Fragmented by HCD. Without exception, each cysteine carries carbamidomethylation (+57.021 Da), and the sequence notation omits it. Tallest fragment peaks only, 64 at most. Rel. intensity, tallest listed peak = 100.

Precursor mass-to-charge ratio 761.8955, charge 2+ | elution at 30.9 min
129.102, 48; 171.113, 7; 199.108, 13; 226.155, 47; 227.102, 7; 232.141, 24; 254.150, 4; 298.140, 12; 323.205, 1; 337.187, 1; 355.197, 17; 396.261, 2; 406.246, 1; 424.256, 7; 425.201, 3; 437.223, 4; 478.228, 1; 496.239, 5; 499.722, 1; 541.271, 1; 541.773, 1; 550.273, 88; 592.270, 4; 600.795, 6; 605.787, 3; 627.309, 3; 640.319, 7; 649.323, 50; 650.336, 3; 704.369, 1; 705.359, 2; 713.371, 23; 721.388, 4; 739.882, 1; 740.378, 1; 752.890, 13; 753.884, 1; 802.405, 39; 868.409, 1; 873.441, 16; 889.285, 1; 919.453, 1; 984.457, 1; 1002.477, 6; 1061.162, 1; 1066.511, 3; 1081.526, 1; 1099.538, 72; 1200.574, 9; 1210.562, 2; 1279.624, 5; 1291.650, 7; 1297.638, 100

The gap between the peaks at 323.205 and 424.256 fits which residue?
The residue mass of threonine (T) is 101.048, which matches the gap of 101.051.

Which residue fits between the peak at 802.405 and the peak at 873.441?
Observed 71.036, residue mass 71.037, matched to alanine (A).

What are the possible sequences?
PKPTPEAPISSADGR - 99%

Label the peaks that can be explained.
171.113 is int. PT-28 | 199.108 is int. PT | 226.155 is b2 | 227.102 is int. PE | 232.141 is y2 | 298.140 is int. PEA | 323.205 is b3 | 396.261 is a4 | 406.246 is b4-18 | 424.256 is b4 | 425.201 is int. PTPE | 437.223 is y9(2+) | 496.239 is int. PTPEA | 541.271 is y11-18(2+) | 541.773 is y11-18(2+) isotope | 550.273 is y11(2+) | 592.270 is y6 | 600.795 is y12(2+) | 640.319 is y13-18(2+) | 649.323 is y13(2+) | 705.359 is y7 | 713.371 is y14(2+) | 721.388 is b7 | 752.890 is parent-18(2+) | 802.405 is y8 | 873.441 is y9 | 1002.477 is y10 | 1081.526 is y11-18 | 1099.538 is y11 | 1279.624 is y13-18 | 1291.650 is b13 | 1297.638 is y13

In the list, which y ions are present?
y2, y6, y7, y8, y9, y10, y11, y12, y13 and y14.

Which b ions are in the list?
b2, b3, b4, b7 and b13.

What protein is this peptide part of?
Putative uncharacterized protein LINC02875 (LINC02875, Q86X59), residues 136 to 150.